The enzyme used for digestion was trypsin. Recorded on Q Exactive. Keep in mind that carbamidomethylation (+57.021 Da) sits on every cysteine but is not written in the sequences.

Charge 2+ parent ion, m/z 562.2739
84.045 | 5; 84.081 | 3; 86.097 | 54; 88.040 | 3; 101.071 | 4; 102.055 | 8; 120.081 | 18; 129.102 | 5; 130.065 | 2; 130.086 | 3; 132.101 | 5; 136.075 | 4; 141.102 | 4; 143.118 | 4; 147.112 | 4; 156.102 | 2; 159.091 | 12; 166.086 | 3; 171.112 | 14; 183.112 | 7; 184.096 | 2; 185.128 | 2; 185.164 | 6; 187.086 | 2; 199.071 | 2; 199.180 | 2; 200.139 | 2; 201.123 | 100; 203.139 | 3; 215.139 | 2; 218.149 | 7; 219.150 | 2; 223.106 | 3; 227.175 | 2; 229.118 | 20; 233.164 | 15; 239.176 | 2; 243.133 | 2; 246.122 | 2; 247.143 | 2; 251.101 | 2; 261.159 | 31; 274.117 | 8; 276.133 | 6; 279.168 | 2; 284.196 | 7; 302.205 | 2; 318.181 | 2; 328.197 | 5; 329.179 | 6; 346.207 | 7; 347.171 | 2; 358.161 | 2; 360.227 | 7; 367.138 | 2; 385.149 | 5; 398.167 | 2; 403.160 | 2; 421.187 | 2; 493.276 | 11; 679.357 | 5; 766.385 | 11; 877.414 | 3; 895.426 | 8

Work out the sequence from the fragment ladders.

Precursor m/z 562.2739 at 2+ works out to 1122.533 Da neutral mass.

y ladder (C-terminus first), start = water + proton (19.018):
y1 147.112: +128.094 = K
y2 218.149: +71.037 = A
y3 346.207: +128.058 = Q
y4 493.276: +147.069 = F
y5 679.357: +186.081 = W
y6 766.385: +87.028 = S
y7 895.426: +129.041 = E
From the last y ion to the intact peptide (MH+): 228.11 = a gap (could be D + L/I, or E + V, in either order)

From a start of one proton (1.007), the b ions read from the N-terminal end:
b2 229.118: +228.111 = a gap (could be D + L/I, or E + V, or M + P, in either order)
b3 358.161: +129.043 = E

Result: <gap 228.111>ESWFQAK, incomplete where a mass is shown.

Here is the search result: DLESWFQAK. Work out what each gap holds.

228.111 Da is DL, whose residues add up to 228.111.
Calculated mass 1122.535 Da; observed 1122.533 Da.

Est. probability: 0.99
Ions assigned: y1 +K (147.112), y2 +A (218.149), y3 +Q (346.207), y4 +F (493.276), y4++ (247.143), y5 +W (679.357), y6 +S (766.385), y7 +E (895.426), b2 +DL (229.118), b3 +E (358.161), y1-H2O (129.102), y1-NH3 (130.086), y2-H2O (200.139), y3-H2O (328.197), y3-NH3 (329.179), y7-H2O (877.414), a1 (88.040), a2 (201.123), internal-LE-CO (215.139), internal-LE (243.133), internal-SW-CO (246.122), internal-SW (274.117), internal-FQ (276.133), internal-FQA (347.171), internal-ESW-H2O (385.149), internal-ESW (403.160), internal-SWF (421.187), Imm-E-H2O (84.045), Imm-K-NH3 (84.081), Imm-L/I (86.097), Imm-Q (101.071), Imm-E (102.055), Imm-F (120.081), Imm-W (159.091), y2 iso1 (219.150)